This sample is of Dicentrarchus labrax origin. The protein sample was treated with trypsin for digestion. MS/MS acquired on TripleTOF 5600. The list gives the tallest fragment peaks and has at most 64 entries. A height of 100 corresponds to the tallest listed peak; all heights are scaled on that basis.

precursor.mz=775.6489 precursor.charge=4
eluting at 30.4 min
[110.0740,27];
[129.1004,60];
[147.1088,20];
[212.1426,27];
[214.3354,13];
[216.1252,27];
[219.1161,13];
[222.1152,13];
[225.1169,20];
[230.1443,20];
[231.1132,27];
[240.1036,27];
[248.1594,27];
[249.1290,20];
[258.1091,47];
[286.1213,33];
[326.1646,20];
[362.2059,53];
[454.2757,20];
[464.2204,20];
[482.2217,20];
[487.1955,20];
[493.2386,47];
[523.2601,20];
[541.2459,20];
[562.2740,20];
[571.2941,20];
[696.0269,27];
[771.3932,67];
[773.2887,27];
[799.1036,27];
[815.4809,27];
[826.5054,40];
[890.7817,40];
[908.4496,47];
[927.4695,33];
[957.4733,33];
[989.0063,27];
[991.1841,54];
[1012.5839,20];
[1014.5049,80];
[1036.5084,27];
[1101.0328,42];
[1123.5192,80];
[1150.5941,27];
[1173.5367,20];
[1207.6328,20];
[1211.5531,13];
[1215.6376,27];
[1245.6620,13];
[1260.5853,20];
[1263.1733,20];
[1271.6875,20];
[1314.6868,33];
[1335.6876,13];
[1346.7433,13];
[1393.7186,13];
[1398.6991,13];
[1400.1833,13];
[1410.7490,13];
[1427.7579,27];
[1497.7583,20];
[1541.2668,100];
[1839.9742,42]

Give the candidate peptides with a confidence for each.
KTAEQELVDASERVGLLHSQNTSLMNTK (0.99)

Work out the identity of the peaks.
m/z 248.1594: y2 +TK
m/z 362.2059: y3 +N
m/z 493.2386: y4 +M
m/z 908.4496: y8
m/z 1036.5084: y9 +Q
m/z 1123.5192: y10 +S
m/z 562.2740: y10++
m/z 1260.5853: y11 +H
m/z 696.0269: y19+++
m/z 1101.0328: y20++ +D
m/z 1150.5941: y21++ +V
m/z 1335.6876: y24++ +QEL
m/z 890.7817: y24+++
m/z 1400.1833: y25++ +E
m/z 957.4733: y26+++ +A
m/z 991.1841: y27+++ +T
m/z 1014.5049: b9
m/z 1839.9742: b17
m/z 989.0063: b18++ +H
m/z 129.1004: y1-H2O
m/z 212.1426: b2-H2O
m/z 771.3932: precursor-NH3++++
m/z 258.1091: int. EQ
m/z 110.0740: imm. H

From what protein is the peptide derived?
Myosin heavy chain, fast skeletal muscle (LOC127353475, A0A8P4GDD8), residues 1695 to 1722; number of other genes with the same peptide: 6.

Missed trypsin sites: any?
2 altogether: after K1 and R13.

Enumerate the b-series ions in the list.
b9, b17 and b18.

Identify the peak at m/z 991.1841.
The peak at m/z 991.1841 comes from y27+++, that is, the last 27 residues (TAEQELVDASERVGLLHSQNTSLMNTK), charge 3+.